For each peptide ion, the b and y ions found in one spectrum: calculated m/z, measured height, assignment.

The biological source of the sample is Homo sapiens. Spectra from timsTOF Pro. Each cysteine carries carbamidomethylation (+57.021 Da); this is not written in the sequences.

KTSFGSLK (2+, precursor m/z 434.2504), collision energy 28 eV
347.23 93 y3
404.25 98 y4
551.32 57 y5
638.35 97 y6
721.39 86 b7
739.40 100 y7

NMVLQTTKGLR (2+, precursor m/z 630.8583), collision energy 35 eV
246.09 62 b2
345.16 99 b3
574.37 83 y5
675.41 60 y6
803.47 17 y7
916.56 100 y8
973.51 43 b9
1015.63 52 y9

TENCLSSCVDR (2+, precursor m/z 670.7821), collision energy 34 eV
345.14 28 b3
505.17 36 b4
549.24 13 y4
618.26 23 b5
636.28 42 y5
705.29 23 b6
723.31 100 y6
836.39 55 y7
952.35 29 b8
996.42 39 y8
1110.47 32 y9

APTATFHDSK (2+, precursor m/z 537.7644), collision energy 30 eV
486.23 74 y4
633.30 100 y5
734.35 19 y6
805.38 93 y7
841.38 56 b8
906.43 65 y8

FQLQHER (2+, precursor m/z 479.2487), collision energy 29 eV
276.13 61 b2
304.16 73 y2
441.22 100 y3
569.28 26 y4
682.36 23 y5
810.42 57 y6

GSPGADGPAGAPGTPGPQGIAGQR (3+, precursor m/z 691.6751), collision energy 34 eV
303.18 46 y2
360.20 44 y3
413.73 19 y8^2+
431.24 48 y4
490.77 65 y10^2+
544.32 39 y5
601.34 64 y6
729.40 87 y7
826.45 100 y8
883.47 34 y9
980.53 90 y10
992.44 33 b13
1093.49 50 b14

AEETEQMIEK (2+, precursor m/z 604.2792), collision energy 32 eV
276.16 84 y2
431.18 56 b4
520.28 90 y4
648.34 100 y5
777.38 51 y6
878.43 51 y7
1007.47 64 y8
1136.51 29 y9

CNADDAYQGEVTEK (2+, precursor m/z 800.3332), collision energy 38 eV
275.08 56 b2
276.16 56 y2
346.12 67 b3
377.20 69 y3
461.14 71 b4
476.27 58 y4
576.17 72 b5
647.21 100 b6
662.34 67 y6
790.39 66 y7
810.27 34 b7
938.33 50 b8
953.46 74 y8
1024.49 50 y9
1124.39 56 b10
1139.52 34 y10
1223.46 25 b11
1254.55 49 y11
1325.59 31 y12

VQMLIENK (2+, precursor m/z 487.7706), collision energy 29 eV
359.17 49 b3
390.20 23 y3
472.26 13 b4
503.28 32 y4
616.37 30 y5
747.41 100 y6
875.47 35 y7

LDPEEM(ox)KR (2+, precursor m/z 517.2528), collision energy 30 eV
450.25 62 y3
579.29 66 y4
708.33 100 y5
805.39 45 y6
920.41 42 y7

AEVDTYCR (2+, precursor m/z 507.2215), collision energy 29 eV
498.21 28 y3
599.26 38 y4
714.29 100 y5
813.36 71 y6
942.40 14 y7

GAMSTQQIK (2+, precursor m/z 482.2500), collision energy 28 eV
260.20 50 y2
516.31 35 y4
576.24 98 b6
617.36 60 y5
704.39 93 y6
817.39 43 b8
835.43 79 y7
906.47 100 y8

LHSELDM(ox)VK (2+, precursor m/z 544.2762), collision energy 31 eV
251.15 77 b2
467.22 80 b4
621.33 100 y5
750.37 57 y6
842.37 42 b7
974.46 54 y8

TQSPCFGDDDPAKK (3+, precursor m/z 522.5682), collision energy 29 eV
275.21 55 y2
317.15 38 b3
346.24 43 y3
443.30 23 y4
558.32 29 y5
574.23 28 b5
625.28 100 y11^2+
673.35 33 y6
788.38 20 y7
845.40 45 y8